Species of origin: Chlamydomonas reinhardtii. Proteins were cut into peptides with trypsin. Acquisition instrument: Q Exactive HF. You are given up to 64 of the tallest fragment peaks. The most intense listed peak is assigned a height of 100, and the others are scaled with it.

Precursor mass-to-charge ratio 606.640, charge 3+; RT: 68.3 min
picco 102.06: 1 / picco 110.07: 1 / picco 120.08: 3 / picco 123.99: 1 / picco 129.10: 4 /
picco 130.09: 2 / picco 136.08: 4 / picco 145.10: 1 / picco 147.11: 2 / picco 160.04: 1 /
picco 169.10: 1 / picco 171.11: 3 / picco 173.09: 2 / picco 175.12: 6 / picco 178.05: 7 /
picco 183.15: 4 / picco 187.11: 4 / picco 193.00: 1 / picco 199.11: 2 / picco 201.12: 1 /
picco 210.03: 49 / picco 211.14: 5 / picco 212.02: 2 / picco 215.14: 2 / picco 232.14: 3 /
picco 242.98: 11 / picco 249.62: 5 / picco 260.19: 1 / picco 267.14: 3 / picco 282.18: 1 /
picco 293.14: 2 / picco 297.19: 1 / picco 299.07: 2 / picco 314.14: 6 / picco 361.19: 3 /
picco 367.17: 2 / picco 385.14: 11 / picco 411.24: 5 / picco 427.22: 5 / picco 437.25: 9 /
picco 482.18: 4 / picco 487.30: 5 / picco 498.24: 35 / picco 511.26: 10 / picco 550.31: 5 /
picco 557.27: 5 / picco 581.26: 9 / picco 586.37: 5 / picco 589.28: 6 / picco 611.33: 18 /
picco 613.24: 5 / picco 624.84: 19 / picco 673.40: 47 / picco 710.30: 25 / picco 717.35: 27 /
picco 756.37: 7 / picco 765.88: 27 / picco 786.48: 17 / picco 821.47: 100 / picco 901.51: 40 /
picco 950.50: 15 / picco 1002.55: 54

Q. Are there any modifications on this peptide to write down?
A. No, there is none to report.

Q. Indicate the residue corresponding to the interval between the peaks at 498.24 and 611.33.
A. Between the peaks lies a gap of 113.09, matching leucine or isoleucine (L/I), for which the residue mass is 113.08.

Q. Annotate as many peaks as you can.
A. 175.12 (y1), 232.14 (y2), 361.19 (y3), 498.24 (y4), 249.62 (y4^2), 611.33 (y5), 821.47 (y7), 411.24 (y7^2), 950.50 (y8), 717.35 (y13^2), 765.88 (y14^2), 169.10 (b2-H2O), 385.14 (internal PGDD), 613.24 (internal PGDDVE), 102.06 (immonium E), 110.07 (immonium H)

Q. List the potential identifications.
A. VSTPPGDDVEPLIHEGR
Reliability: 99%

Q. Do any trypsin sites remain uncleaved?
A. It has none.

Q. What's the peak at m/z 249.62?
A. Identity of m/z 249.62: y4^2 - the last 4 residues (HEGR), charge 2+.

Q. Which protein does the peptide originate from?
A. Bidirectional sugar transporter SWEET (CHLRE_06g275000v5, A0A2K3DNK5), residues 232 to 248.